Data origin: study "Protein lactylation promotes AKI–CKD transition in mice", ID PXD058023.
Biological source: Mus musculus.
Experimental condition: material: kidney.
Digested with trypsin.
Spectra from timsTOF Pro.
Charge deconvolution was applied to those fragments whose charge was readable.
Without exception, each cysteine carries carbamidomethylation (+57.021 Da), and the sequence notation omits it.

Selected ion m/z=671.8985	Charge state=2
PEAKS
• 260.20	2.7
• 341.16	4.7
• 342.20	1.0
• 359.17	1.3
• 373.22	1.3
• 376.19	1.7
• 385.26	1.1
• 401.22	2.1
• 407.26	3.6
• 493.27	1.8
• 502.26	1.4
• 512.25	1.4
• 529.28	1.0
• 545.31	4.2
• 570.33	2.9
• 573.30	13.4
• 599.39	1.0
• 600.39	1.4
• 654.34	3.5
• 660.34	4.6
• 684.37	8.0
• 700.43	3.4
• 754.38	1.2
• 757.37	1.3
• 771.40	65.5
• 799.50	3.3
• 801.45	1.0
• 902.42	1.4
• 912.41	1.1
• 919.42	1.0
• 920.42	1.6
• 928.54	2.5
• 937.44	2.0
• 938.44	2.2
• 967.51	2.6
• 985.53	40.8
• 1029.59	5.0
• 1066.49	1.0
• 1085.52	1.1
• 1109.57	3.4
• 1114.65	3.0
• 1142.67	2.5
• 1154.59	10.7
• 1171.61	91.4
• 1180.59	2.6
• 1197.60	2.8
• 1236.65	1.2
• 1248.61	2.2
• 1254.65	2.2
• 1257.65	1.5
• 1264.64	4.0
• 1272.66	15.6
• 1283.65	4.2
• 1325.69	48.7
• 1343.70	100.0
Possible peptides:
- LSITEVTK(+86.04)RPL [low]
Observed mass: 1341.782 Da
Annotated peaks:
385.26	y3+
599.39	y4+
700.43	y5+
799.50	y6+
928.54	y7+
1029.59	y8+
1114.65	b9+
1142.67	y9+